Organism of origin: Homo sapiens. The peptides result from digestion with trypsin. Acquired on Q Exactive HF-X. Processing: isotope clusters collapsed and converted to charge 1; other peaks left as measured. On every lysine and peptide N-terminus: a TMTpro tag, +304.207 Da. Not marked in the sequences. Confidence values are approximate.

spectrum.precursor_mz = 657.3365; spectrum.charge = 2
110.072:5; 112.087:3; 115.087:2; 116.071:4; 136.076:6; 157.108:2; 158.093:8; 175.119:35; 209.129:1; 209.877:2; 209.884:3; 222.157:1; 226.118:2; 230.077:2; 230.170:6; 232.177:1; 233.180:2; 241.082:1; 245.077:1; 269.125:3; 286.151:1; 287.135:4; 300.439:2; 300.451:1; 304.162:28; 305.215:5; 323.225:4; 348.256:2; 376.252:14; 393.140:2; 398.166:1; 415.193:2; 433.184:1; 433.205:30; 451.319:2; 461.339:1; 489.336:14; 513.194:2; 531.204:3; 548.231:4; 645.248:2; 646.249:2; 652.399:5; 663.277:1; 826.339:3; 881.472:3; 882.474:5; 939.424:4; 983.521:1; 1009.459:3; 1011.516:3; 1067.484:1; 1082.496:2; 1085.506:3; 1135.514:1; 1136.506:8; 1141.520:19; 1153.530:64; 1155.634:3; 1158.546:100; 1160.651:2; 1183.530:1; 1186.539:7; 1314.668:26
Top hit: ALYNDEER (0.99)
Mods: only the fixed ones
Elemental formula: C50[13C]7H89N13[15N]2O20
Error: +0.0 ppm
Share of listed intensity explained: 36%
Cleavages seen: 7 of 7
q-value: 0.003
Protein match: Nidogen-2 (NID2, Q14112)
Protein positions: 731-738
Species: Homo sapiens
Neutral mass: 1312.658 Da
Specificity: one end was not made by the enzyme
Stretches of unproven order: none
Explained peaks: {"R-NH3 immonium": 112.087, "Y immonium": 136.076, "y1-H2O+": 157.108, "y1-NH3+": 158.093, "y1+": 175.119, "y2-H2O+": 286.151, "y2-NH3+": 287.135, "y2+": 304.162, "intact tag": 305.215, "a1+": 348.256, "b1+": 376.252, "internal-YND": 393.140, "y3-H2O+": 415.193, "y3+": 433.205, "a2+": 461.339, "b2+": 489.336, "y4-NH3+": 531.204, "y4+": 548.231, "y5-NH3+": 645.248, "b3+": 652.399, "b5+": 881.472}